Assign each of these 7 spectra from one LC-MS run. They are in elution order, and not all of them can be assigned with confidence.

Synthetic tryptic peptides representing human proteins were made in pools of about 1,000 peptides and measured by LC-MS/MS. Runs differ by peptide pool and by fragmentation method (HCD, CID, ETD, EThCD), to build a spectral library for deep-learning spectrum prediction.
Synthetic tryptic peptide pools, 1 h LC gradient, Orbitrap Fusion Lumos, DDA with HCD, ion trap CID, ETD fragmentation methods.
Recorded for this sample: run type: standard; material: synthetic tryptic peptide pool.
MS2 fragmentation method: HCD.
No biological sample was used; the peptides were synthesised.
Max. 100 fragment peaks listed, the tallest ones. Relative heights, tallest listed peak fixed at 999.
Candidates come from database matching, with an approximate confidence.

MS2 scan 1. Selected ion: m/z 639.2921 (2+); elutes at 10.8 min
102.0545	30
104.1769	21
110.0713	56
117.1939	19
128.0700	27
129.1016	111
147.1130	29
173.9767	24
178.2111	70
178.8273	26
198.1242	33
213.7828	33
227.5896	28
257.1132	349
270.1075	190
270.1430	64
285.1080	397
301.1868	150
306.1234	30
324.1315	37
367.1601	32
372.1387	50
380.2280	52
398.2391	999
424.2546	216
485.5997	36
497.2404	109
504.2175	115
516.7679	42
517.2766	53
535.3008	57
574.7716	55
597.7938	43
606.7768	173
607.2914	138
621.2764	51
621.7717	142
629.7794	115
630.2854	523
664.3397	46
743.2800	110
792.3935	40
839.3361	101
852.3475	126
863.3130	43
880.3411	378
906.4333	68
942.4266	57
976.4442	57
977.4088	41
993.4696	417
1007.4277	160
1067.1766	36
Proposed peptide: [+26.0157]-EESNQEHPPGK (leaning)
Assignments:
m/z 102.0545: imm. E
m/z 110.0713: imm. H
m/z 128.0700: a1
m/z 129.1016: y1-H2O
m/z 147.1130: y1
m/z 257.1132: a2
m/z 285.1080: b2
m/z 301.1868: y3
m/z 372.1387: b3
m/z 380.2280: y4-H2O
m/z 398.2391: y4
m/z 497.2404: y9^2
m/z 535.3008: y5
m/z 630.2854: prec-H2O^2
m/z 664.3397: y6
m/z 743.2800: b6
m/z 792.3935: y7
m/z 852.3475: a7
m/z 863.3130: b7-NH3
m/z 880.3411: b7
m/z 906.4333: y8
m/z 976.4442: y9-NH3
m/z 977.4088: b8
m/z 993.4696: y9

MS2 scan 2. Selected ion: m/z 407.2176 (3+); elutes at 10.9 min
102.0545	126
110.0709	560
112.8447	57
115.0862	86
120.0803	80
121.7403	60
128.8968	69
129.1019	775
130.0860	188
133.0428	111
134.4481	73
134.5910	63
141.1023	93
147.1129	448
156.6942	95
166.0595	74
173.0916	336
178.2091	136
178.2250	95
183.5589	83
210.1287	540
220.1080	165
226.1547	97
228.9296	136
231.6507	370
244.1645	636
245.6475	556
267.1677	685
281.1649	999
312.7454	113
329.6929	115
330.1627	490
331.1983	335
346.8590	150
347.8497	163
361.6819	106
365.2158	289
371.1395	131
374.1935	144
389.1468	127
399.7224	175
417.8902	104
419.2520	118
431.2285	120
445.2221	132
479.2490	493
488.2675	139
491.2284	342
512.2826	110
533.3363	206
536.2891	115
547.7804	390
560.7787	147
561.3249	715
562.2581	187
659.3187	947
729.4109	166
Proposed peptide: [+26.0157]-VHRAAPAC[+57.0215]SPK (fairly confident)
Modified residues: an acetaldehyde adduct on the N-terminus and carbamidomethylation on C8; Matched intensity: 68%
Assignments:
m/z 110.0709: imm. H
m/z 129.1019: y1-H2O
m/z 130.0860: y1-NH3
m/z 133.0428: imm. C(cam)
m/z 147.1129: y1
m/z 210.1287: b3^2
m/z 226.1547: y2-H2O
m/z 244.1645: y2
m/z 245.6475: b4^2
m/z 281.1649: b5^2
m/z 329.6929: b6^2
m/z 330.1627: y6^2
m/z 331.1983: y3
m/z 365.2158: b7^2
m/z 419.2520: b3
m/z 445.2221: b8^2
m/z 479.2490: y9^2
m/z 491.2284: y4
m/z 533.3363: a5
m/z 547.7804: y10^2
m/z 561.3249: b5
m/z 562.2581: y5
m/z 659.3187: y6
m/z 729.4109: b7

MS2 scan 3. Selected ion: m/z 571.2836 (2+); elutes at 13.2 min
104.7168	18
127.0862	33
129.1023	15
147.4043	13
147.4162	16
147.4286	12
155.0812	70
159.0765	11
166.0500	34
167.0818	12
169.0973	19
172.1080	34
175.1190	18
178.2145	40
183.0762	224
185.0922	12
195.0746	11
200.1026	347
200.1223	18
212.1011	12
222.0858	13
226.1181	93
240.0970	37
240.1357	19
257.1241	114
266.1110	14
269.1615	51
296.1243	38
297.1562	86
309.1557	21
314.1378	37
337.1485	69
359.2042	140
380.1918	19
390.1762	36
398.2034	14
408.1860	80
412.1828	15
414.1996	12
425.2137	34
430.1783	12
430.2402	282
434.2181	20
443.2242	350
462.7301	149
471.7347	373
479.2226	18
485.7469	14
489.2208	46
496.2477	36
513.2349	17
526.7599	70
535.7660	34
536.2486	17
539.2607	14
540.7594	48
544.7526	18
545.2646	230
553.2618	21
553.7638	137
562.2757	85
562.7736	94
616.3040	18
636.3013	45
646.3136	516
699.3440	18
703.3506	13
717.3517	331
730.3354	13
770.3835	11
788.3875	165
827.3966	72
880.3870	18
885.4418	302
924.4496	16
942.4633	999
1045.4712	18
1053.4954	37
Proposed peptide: AQGPAATDAPSR (confident)
Modified residues: none; Matched intensity: 85%
Assignments:
m/z 127.0862: internal GP-CO
m/z 155.0812: internal GP
m/z 167.0818: internal PS-H2O
m/z 169.0973: internal PA
m/z 172.1080: a2
m/z 175.1190: y1
m/z 183.0762: b2-NH3
m/z 185.0922: internal PS
m/z 200.1026: b2
m/z 226.1181: internal GPA
m/z 240.0970: b3-NH3
m/z 240.1357: internal PAA
m/z 257.1241: b3
m/z 297.1562: internal GPAA
m/z 337.1485: b4-NH3
m/z 359.2042: y3
m/z 408.1860: b5-NH3
m/z 425.2137: b5
m/z 430.2402: y4
m/z 434.2181: y9-H2O^2
m/z 443.2242: y9^2
m/z 462.7301: y10-H2O^2
m/z 471.7347: y10^2
m/z 479.2226: b6-NH3
m/z 496.2477: b6
m/z 526.7599: y11-H2O^2
m/z 535.7660: y11^2
m/z 545.2646: y5
m/z 562.2757: prec-H2O^2
m/z 562.7736: prec-NH3^2
m/z 646.3136: y6
m/z 699.3440: y7-H2O
m/z 717.3517: y7
m/z 770.3835: y8-H2O
m/z 788.3875: y8
m/z 885.4418: y9
m/z 924.4496: y10-H2O
m/z 942.4633: y10
m/z 1053.4954: y11-NH3

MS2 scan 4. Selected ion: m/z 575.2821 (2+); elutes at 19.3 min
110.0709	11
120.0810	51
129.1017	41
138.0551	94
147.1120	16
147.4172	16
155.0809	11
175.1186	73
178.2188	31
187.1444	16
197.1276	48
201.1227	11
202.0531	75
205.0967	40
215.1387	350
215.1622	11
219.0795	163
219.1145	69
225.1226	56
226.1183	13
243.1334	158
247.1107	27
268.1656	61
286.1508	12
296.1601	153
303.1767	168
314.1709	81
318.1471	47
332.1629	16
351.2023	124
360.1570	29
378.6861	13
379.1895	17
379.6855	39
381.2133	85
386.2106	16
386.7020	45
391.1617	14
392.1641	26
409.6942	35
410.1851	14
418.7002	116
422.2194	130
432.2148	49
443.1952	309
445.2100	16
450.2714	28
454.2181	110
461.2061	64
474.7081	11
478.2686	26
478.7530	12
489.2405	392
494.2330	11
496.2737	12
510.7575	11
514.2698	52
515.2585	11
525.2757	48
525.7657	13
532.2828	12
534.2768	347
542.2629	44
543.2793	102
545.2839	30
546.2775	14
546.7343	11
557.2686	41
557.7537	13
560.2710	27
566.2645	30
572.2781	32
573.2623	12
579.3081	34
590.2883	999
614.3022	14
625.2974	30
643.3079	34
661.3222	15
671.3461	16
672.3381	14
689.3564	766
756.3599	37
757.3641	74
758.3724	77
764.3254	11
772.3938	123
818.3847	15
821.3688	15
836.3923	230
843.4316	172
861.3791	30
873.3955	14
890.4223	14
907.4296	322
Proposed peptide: ELAM[+15.9949]VTGEQR (confident)
Modified residues: oxidation on M4; Matched intensity: 74%; Cleavage: one end was not made by the enzyme
Assignments:
m/z 175.1186: y1
m/z 201.1227: internal VT
m/z 215.1387: a2
m/z 219.0795: internal AM[+15.9949]
m/z 219.1145: internal M[+15.9949]V-CO
m/z 225.1226: b2-H2O
m/z 243.1334: b2
m/z 247.1107: internal M[+15.9949]V
m/z 286.1508: y2-NH3
m/z 296.1601: b3-H2O
m/z 303.1767: y2
m/z 314.1709: b3
m/z 318.1471: internal AM[+15.9949]V
m/z 332.1629: internal LAM[+15.9949]
m/z 386.7020: y7-CH4SO^2
m/z 409.6942: y7-H2O^2
m/z 410.1851: y7-NH3^2
m/z 418.7002: y7^2
m/z 422.2194: y8-CH4SO^2
m/z 432.2148: y3
m/z 443.1952: b4-H2O
m/z 445.2100: y8-H2O^2
m/z 454.2181: y8^2
m/z 461.2061: b4
m/z 489.2405: y4
m/z 496.2737: b5-CH4SO
m/z 510.7575: y9^2
m/z 532.2828: a5
m/z 542.2629: b5-H2O
m/z 543.2793: prec-CH4SO^2
m/z 560.2710: b5
m/z 572.2781: y5-H2O
m/z 573.2623: y5-NH3
m/z 590.2883: y5
m/z 643.3079: b6-H2O
m/z 661.3222: b6
m/z 671.3461: y6-H2O
m/z 689.3564: y6
m/z 772.3938: y7-CH4SO
m/z 818.3847: y7-H2O
m/z 836.3923: y7
m/z 843.4316: y8-CH4SO
m/z 907.4296: y8

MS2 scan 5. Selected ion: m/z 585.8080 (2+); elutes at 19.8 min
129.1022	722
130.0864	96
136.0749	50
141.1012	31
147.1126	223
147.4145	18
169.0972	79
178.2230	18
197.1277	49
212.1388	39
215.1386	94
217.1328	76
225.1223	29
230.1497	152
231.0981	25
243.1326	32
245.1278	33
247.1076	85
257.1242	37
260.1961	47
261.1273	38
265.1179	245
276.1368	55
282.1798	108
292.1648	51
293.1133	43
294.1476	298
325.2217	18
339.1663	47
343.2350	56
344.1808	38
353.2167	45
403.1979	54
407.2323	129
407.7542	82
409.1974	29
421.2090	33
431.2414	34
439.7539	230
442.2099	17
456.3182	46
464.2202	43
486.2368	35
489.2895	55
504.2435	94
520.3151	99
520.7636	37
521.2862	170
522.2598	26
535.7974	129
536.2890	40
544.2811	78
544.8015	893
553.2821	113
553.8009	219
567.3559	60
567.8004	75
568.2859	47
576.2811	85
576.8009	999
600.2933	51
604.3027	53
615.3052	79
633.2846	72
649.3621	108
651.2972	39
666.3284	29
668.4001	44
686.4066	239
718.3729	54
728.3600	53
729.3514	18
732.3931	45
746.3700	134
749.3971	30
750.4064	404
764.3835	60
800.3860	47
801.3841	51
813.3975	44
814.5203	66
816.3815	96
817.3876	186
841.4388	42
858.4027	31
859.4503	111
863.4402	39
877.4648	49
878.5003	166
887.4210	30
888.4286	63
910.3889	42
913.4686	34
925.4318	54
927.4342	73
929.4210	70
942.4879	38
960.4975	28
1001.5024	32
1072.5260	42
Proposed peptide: EYKTEIIM[+15.9949]K (confident)
Modified residues: oxidation on M8; Matched intensity: 60%; Cleavage: one end was not made by the enzyme
Assignments:
m/z 129.1022: y1-H2O
m/z 130.0864: y1-NH3
m/z 136.0749: imm. Y
m/z 147.1126: y1
m/z 215.1386: internal EI-CO
m/z 225.1223: internal EI-H2O
m/z 230.1497: y2-CH4SO
m/z 231.0981: internal TE
m/z 243.1326: internal EI
m/z 261.1273: internal IM[+15.9949]
m/z 265.1179: a2
m/z 276.1368: y2-H2O
m/z 292.1648: internal YK
m/z 293.1133: b2
m/z 294.1476: y2
m/z 343.2350: y3-CH4SO
m/z 344.1808: internal TEI
m/z 403.1979: b3-H2O
m/z 407.2323: y3
m/z 407.7542: y7-CH4SO^2
m/z 421.2090: b3
m/z 431.2414: y7-NH3^2
m/z 439.7539: y7^2
m/z 456.3182: y4-CH4SO
m/z 489.2895: y8-CH4SO^2
m/z 504.2435: b4-H2O
m/z 520.3151: y4
m/z 521.2862: y8^2
m/z 522.2598: b4
m/z 553.8009: prec-CH4SO^2
m/z 576.8009: prec-H2O^2
m/z 633.2846: b5-H2O
m/z 649.3621: y5
m/z 651.2972: b5
m/z 686.4066: y6-CH4SO
m/z 732.3931: y6-H2O
m/z 746.3700: b6-H2O
m/z 750.4064: y6
m/z 764.3835: b6
m/z 859.4503: b7-H2O
m/z 877.4648: b7
m/z 878.5003: y7
m/z 960.4975: b8-CH4SO

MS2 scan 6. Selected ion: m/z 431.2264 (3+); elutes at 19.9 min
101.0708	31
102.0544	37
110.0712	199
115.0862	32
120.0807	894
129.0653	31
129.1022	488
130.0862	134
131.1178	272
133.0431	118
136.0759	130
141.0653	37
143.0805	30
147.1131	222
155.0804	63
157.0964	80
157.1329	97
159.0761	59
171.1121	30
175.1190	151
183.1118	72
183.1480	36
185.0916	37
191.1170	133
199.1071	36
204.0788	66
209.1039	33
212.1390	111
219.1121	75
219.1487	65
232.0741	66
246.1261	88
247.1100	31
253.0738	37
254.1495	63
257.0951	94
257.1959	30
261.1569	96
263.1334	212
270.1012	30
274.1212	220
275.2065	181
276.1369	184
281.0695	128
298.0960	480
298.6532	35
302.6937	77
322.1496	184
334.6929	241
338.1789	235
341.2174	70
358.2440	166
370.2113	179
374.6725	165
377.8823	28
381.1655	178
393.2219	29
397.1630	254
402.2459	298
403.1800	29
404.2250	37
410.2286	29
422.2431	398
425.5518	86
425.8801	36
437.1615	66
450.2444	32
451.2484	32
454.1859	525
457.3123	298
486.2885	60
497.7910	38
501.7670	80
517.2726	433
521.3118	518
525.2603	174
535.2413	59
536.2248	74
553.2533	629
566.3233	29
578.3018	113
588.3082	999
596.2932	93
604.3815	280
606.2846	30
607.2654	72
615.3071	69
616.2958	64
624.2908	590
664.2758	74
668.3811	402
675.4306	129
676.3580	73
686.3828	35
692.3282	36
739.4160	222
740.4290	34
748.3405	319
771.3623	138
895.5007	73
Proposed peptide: HVC[+57.0215]GVAFVM[+15.9949]KK (leaning) / HC[+57.0215]VGVAFVM[+15.9949]KK (doubtful)
Two adjacent residues could be the other way round.
Assignments (top candidate):
m/z 110.0712: imm. H
m/z 120.0807: imm. F
m/z 129.1022: y1-H2O
m/z 130.0862: y1-NH3
m/z 133.0431: imm. C(cam)
m/z 147.1131: y1
m/z 257.1959: y2-H2O
m/z 261.1569: y4^2
m/z 275.2065: y2
m/z 302.6937: y5-CH4SO^2
m/z 334.6929: y5^2
m/z 358.2440: y3-CH4SO
m/z 370.2113: y6^2
m/z 397.1630: b3
m/z 404.2250: y3-H2O
m/z 422.2431: y3
m/z 425.5518: prec-NH3^3
m/z 425.8801: prec-NH3^3 isotope
m/z 454.1859: b4
m/z 457.3123: y4-CH4SO
m/z 521.3118: y4
m/z 525.2603: a5
m/z 535.2413: b5-H2O
m/z 553.2533: b5
m/z 596.2932: a6
m/z 604.3815: y5-CH4SO
m/z 606.2846: b6-H2O
m/z 624.2908: b6
m/z 668.3811: y5
m/z 739.4160: y6
m/z 740.4290: y6 isotope
m/z 771.3623: b7
m/z 895.5007: y8

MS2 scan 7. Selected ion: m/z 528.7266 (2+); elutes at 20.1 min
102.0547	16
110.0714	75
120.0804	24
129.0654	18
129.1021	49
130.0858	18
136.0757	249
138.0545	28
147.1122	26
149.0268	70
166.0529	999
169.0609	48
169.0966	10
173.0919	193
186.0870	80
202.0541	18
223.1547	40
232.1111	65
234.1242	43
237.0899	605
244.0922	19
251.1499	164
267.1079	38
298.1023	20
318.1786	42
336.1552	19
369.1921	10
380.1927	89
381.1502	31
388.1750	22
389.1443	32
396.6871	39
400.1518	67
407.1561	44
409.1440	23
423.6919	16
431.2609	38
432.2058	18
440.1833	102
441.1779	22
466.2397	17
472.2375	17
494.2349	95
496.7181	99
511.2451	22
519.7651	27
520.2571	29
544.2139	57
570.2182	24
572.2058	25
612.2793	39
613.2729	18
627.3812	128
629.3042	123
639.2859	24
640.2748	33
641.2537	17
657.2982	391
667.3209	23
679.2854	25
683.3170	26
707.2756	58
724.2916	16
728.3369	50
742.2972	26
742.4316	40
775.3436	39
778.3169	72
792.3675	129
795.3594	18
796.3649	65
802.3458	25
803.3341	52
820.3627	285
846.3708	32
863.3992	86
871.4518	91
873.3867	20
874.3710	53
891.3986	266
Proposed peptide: LHENYYAM[+15.9949] (confident)
Modified residues: oxidation on M8; Matched intensity: 71%; Cleavage: one end was not made by the enzyme
Assignments:
m/z 102.0547: imm. E
m/z 110.0714: imm. H
m/z 136.0757: imm. Y
m/z 166.0529: y1
m/z 173.0919: y2-CH4SO
m/z 223.1547: a2
m/z 237.0899: y2
m/z 244.0922: internal EN
m/z 251.1499: b2
m/z 267.1079: internal HE
m/z 336.1552: y3-CH4SO
m/z 380.1927: b3
m/z 381.1502: internal HEN
m/z 389.1443: internal ENY-H2O
m/z 400.1518: y3
m/z 407.1561: internal ENY
m/z 441.1779: internal NYY
m/z 466.2397: a4
m/z 494.2349: b4
m/z 544.2139: internal HENY
m/z 570.2182: internal ENYY
m/z 629.3042: a5
m/z 639.2859: b5-H2O
m/z 640.2748: b5-NH3
m/z 657.2982: b5
m/z 742.2972: y6-CH4SO
m/z 792.3675: a6
m/z 802.3458: b6-H2O
m/z 803.3341: b6-NH3
m/z 820.3627: b6
m/z 863.3992: a7
m/z 873.3867: b7-H2O
m/z 874.3710: b7-NH3
m/z 891.3986: b7